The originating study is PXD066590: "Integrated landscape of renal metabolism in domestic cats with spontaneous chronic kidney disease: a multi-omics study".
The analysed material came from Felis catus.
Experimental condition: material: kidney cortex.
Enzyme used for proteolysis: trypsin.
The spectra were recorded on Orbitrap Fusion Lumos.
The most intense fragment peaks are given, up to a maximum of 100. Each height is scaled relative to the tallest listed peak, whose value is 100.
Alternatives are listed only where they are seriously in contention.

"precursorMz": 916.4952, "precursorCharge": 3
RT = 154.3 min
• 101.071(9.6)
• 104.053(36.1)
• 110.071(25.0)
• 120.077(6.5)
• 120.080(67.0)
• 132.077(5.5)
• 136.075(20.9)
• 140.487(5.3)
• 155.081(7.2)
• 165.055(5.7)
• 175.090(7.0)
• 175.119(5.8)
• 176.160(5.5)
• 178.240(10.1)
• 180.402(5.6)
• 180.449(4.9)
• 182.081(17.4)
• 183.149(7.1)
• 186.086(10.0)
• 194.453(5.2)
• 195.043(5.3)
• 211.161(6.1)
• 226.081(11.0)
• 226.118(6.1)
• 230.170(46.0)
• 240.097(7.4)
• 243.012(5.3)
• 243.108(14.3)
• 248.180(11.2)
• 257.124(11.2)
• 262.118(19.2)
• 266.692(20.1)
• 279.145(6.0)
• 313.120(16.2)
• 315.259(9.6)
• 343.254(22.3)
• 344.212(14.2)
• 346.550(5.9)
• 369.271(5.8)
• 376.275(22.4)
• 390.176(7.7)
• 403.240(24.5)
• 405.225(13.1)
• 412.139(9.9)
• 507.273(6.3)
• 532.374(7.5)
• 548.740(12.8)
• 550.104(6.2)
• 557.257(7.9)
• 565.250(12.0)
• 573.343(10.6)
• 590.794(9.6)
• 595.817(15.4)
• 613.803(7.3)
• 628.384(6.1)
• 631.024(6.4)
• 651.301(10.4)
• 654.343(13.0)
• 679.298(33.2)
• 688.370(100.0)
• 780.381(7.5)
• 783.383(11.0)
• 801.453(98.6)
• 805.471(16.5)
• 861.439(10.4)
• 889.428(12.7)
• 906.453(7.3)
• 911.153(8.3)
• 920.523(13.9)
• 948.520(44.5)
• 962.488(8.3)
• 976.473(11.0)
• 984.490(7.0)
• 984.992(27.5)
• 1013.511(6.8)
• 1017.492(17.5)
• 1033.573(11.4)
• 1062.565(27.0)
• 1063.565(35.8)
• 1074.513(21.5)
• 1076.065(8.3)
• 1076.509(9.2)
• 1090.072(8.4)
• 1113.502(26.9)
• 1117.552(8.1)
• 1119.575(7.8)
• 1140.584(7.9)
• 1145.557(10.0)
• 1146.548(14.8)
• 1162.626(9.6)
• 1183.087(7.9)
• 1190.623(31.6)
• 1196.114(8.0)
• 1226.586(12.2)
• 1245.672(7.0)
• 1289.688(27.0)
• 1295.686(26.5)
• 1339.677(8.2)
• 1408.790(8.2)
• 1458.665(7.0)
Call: [TMT6plex]-NYFENTDILIYVIDSADRK[TMT6plex], near certain, 99%
Modified residues: a TMT 6/10/11-plex tag on the N-terminus and a TMT 6/10/11-plex tag on K19
Formula: C119[13C]8H197N27[15N]2O38
Monoisotopic mass: 2746.4583 Da
Bonds covered: 11 of 18
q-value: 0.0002
Taxon: Felis catus
Residues whose order the peaks leave open: N5-D7, I10-V12, I13-D14, S15-D17
Ions assigned: 376.275: y1, 532.374: y2, 266.692: y2++, 805.471: y5, 403.240: y5++, 1033.573: y7, 1408.790: y10, 344.212: b1, 507.273: b2, 654.343: b3, 783.383: b4, 1113.502: b7, 1226.586: b8, 1339.677: b9, 120.080: F immonium, 136.075: Y immonium, 230.170: tag ion